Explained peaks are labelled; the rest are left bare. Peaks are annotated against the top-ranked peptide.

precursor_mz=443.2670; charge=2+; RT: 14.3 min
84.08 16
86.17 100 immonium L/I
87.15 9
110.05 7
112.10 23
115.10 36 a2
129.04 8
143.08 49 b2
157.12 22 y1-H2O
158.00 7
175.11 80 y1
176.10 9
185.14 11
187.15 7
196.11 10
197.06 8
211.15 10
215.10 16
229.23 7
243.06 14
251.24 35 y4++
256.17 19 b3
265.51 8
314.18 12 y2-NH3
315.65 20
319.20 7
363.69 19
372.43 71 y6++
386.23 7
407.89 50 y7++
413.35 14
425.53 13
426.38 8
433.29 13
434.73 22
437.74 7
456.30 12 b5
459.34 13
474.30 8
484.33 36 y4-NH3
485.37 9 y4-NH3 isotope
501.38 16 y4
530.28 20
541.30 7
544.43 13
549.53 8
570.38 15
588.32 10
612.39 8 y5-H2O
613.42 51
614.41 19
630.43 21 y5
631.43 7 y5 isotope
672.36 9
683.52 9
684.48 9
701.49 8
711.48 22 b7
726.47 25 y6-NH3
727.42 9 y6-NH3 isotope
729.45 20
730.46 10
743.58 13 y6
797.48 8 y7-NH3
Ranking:
- AALEAVRR | 0.99
Formula: C37H68N14O11
Monoisotopic mass: 884.5192 Da
Intensity explained: 56%
Backbone bonds with an ion: 6 of 7
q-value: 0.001
Neutral mass: 884.519 Da

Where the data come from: The sample is from Toxoplasma gondii. Cryo-EM structures of the Toxoplasma gondii conoid complexes were determined and conoid proteins identified. Proteomics of isolated conoid preparations (gel-separated, pooled sections) supported protein identification; a single run is deposited. Digestion of the proteins employed trypsin. Instrument = Orbitrap Eclipse. MS2 resolution: low (0.5 m/z tolerance).